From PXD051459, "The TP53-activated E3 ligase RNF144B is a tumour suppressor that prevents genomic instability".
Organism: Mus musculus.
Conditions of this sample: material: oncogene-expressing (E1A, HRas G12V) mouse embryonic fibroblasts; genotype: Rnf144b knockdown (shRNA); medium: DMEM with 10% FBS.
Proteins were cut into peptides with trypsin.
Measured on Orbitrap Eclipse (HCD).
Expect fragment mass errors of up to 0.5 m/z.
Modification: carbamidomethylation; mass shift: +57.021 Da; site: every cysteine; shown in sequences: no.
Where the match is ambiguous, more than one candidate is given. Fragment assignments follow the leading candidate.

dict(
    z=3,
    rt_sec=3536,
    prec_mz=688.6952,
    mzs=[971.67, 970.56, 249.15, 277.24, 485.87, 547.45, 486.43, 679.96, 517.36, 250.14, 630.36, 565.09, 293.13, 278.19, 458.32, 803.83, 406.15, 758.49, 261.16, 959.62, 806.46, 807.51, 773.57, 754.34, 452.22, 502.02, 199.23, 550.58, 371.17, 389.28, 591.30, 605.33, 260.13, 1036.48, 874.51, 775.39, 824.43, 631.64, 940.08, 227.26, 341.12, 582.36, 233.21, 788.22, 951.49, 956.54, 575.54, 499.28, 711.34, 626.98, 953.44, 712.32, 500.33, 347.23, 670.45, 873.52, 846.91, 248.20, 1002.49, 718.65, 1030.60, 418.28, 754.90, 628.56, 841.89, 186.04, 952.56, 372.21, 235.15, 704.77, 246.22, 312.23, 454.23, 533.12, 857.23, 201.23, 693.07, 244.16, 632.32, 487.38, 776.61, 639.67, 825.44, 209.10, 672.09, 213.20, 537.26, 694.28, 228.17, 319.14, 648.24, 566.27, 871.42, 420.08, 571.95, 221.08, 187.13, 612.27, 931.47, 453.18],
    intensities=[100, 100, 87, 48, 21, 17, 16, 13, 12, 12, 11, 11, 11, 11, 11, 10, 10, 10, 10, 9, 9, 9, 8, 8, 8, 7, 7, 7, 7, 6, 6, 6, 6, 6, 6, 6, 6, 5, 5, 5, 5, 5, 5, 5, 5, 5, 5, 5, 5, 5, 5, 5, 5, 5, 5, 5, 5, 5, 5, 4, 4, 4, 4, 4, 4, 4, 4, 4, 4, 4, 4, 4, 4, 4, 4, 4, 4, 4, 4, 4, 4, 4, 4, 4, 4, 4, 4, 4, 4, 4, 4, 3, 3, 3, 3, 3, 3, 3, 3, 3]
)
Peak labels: 248.20 y2 | 458.32 y4 | 547.45 y10(2+) | 773.57 y14(2+) | 565.09 y15(3+) | 186.04 b2 | 971.67 b8 | 486.43 b8(2+) | 754.34 b13(2+) | 803.83 b14(2+) | 959.62 b17(2+)
Interpretation: GQWFHISDTHVQAVPITK (more likely than not, 65%)